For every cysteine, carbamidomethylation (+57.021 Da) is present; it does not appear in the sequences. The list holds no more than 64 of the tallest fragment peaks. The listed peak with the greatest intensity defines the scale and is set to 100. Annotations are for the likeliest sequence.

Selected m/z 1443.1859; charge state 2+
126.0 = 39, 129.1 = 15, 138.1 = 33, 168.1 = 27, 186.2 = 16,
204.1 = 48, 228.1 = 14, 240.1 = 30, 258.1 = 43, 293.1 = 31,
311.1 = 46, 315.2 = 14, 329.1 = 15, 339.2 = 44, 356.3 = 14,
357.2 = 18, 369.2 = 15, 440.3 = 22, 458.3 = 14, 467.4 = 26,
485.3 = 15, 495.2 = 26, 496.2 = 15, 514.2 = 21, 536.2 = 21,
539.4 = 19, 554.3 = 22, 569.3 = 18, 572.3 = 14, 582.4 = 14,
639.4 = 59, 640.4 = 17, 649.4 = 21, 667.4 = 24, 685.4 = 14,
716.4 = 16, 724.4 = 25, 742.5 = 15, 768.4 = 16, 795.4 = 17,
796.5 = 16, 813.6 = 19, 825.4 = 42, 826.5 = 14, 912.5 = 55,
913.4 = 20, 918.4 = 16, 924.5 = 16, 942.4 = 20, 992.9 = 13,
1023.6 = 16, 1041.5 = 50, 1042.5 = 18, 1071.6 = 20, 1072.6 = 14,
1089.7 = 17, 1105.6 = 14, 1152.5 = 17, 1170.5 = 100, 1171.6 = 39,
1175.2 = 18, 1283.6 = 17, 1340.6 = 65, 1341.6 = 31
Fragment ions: 495.2 is y5, 582.4 is y6, 639.4 is y7, 768.4 is y8, 825.4 is y9, 912.5 is y10, 1041.5 is y11, 1170.5 is y12, 1283.6 is y13, 1340.6 is y14, 258.1 is b2, 357.2 is b3, 485.3 is b4, 572.3 is b5, 685.4 is b6, 742.5 is b7, 813.6 is b8, 942.4 is b9, 1089.7 is b10, 129.1 is y1-18, 1152.5 is y12-18, 240.1 is b2-18, 339.2 is b3-18, 467.4 is b4-18, 554.3 is b5-18, 667.4 is b6-18, 724.4 is b7-18, 795.4 is b8-18, 924.5 is b9-18, 1071.6 is b10-18, 329.1 is a3, 640.4 is y7 iso1, 826.5 is y9 iso1, 913.4 is y10 iso1, 1042.5 is y11 iso1, 1171.6 is y12 iso1, 1341.6 is y14 iso1
Putative peptide: EQVQSLGAEFLEITGIEESGEGSGGYAK (0.99)
PTMs: none; Calculated monoisotopic mass: 2884.3614 Da; Cleavages seen: 19 of 27; Source protein: NAD(P) transhydrogenase, mitochondrial (A0A913XUK3); Protein positions: 281-308; Organism: Exaiptasia diaphana; Observed mass: 2884.357 Da

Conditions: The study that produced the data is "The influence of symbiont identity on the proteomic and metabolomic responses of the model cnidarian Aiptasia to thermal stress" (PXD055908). Organism: Exaiptasia diaphana. The study asks how the identity of the dinoflagellate symbiont (native Breviolum minutum versus non-native Symbiodinium microadriaticum or Durusdinium trenchii) shapes the host proteome and metabolome response of the anemone Aiptasia to heat stress. Inoculated anemones were kept at control temperature or ramped to 32 °C, with 5 replicate jars per symbiont and temperature, and the host fraction was analysed. Experimental condition: material: host tissue fraction (symbionts removed). Protease used: trypsin. Which instrument and fragmentation? Orbitrap Fusion Lumos and HCD. Fragments were measured at unit resolution, so match them within 0.5 m/z.